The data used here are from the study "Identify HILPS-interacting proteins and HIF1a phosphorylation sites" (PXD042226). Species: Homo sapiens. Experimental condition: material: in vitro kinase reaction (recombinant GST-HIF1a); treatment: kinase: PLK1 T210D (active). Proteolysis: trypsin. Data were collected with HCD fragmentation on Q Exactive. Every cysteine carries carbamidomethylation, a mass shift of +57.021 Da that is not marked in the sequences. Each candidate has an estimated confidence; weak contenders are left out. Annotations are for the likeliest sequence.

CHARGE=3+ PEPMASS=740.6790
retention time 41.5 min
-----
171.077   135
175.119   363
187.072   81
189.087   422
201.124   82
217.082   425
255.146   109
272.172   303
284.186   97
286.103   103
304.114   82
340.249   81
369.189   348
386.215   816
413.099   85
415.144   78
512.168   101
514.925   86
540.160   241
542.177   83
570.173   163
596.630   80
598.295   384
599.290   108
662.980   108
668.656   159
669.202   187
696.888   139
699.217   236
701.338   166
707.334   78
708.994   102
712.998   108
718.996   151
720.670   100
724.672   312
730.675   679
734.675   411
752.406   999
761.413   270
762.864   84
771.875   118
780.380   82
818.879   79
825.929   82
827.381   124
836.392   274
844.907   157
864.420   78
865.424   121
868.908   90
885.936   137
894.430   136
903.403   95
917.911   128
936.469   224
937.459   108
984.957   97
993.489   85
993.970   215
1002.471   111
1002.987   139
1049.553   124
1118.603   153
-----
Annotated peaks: y1 = 175.119, y2 = 272.172, y3 = 386.215, y5 = 598.295, y13 2+ = 696.888, y14 2+ = 761.413, y15 2+ = 844.907, y18 2+ = 1002.471, y18 3+ = 668.656, b2 = 217.082, b3 = 304.114, b6 = 699.217, b17 2+ = 917.911, y2-NH3 = 255.146, y3-NH3 = 369.189, y7-NH3 = 865.424, y8-NH3 = 936.469, y9-NH3 = 1049.553, y14-H2O 2+ = 752.406, y15-NH3 2+ = 836.392, y18-NH3 2+ = 993.970, b3-H2O = 286.103, b4-H2O = 415.144, a2 = 189.087, precursor-H2O 3+ = 734.675
Assignment: SESEVEEAAAIIAQRPDNPR and a calcium ion in place of two protons (+37.947 Da), position not fixed by the fragments 90%
From protein: Drebrin (DBN1, Q16643) | Residues: 272-291 | Taxon: Homo sapiens